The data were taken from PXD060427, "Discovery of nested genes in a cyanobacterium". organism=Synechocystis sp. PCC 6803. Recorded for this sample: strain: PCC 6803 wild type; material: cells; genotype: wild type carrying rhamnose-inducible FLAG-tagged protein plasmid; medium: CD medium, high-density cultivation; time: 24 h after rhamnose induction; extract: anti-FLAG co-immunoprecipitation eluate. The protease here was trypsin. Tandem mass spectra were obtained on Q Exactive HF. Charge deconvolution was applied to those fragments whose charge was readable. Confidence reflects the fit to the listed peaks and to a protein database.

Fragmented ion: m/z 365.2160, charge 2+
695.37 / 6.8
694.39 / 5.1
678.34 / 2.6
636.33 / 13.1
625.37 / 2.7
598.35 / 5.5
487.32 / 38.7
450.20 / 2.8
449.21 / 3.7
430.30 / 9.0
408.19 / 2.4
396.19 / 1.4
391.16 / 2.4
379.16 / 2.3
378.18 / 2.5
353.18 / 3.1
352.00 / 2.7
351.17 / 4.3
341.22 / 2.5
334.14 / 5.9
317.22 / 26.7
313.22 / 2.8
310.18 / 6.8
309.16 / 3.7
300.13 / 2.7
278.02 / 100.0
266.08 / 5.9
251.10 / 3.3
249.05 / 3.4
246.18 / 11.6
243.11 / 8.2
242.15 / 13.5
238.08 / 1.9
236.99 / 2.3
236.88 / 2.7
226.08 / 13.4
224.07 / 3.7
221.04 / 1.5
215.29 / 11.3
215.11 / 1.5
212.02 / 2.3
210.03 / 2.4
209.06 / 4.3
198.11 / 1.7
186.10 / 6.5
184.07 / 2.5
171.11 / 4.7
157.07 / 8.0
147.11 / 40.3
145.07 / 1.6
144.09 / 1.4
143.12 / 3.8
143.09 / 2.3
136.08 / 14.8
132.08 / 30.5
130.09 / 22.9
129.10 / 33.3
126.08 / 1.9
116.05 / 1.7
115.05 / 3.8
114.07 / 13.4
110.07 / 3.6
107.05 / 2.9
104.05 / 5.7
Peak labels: y1-18 (129.10), y1-17 (130.09), y1 (147.11), a2 (215.11), b2-17 (226.08), internal GIA (242.15), b2 (243.11), y2 (246.18), b3 (300.13), y3 (317.22), internal GIAV (341.22), b4-17 (396.19), y4 (430.30), y5 (487.32), y6-17 (598.35)
Proposed peptides:
  NQGIAVK - 99%
Mods: none
Calculated monoisotopic mass: 728.4181 Da
Error: -0.9 ppm
Share of listed intensity explained: 41%
Cleavages seen: 5 of 6
Source protein: ATP synthase gamma chain (atpG, P17253)
Organism: Synechocystis sp.
Residues the ladder does not order: N1-Q2